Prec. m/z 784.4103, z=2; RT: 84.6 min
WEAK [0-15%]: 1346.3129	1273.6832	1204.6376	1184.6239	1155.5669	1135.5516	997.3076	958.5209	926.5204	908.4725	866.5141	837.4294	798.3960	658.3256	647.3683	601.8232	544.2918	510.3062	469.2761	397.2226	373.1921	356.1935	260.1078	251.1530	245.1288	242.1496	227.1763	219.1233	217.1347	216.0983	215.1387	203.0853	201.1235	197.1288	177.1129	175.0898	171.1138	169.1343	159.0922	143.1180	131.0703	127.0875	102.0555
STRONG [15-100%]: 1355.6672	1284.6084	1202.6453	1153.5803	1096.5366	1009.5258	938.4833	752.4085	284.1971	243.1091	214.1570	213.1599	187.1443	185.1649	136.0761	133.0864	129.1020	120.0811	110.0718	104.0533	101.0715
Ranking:
1. LVAMGSAWPWLLHS 0.99
Explained intensity: 63% | Bond coverage: 9 of 13 | Protein: General transcription factor 3C polypeptide 1 (GTF3C1, Q12789) | Position in protein: 1803-1816 | Stretches of unproven order: L1-V2, G5-S6, P9-W10, H13-S14
Marked peaks: 752.4085 y6; 213.1599 b2; 185.1649 a2; 284.1971 b3; 1153.5803 y10; 1355.6672 y12; 938.4833 y7; 243.1091 y2; 110.0718 imm H; 1284.6084 y11; 1009.5258 y8; 104.0533 imm M; 647.3683 internal PWLLH; 397.2226 b4-H2O; 175.0898 internal AM-CO; 159.0922 imm W; 356.1935 y3; 510.3062 internal PWLL; 798.3960 b8-H2O; 260.1078 internal AMG; 203.0853 internal AM; 143.1180 internal VA-CO; 227.1763 internal LL; 469.2761 y4; 171.1138 internal VA; 216.0983 internal GSA

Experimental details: The specimen is from Homo sapiens. Experimental condition: strain: Jurkat; extract: K-GG peptide immunoprecipitation; method: SILAC triple labelling (light/medium/heavy), basic reversed-phase fractionation; fraction: basic reversed-phase fraction 6. The fragmentation method was HCD.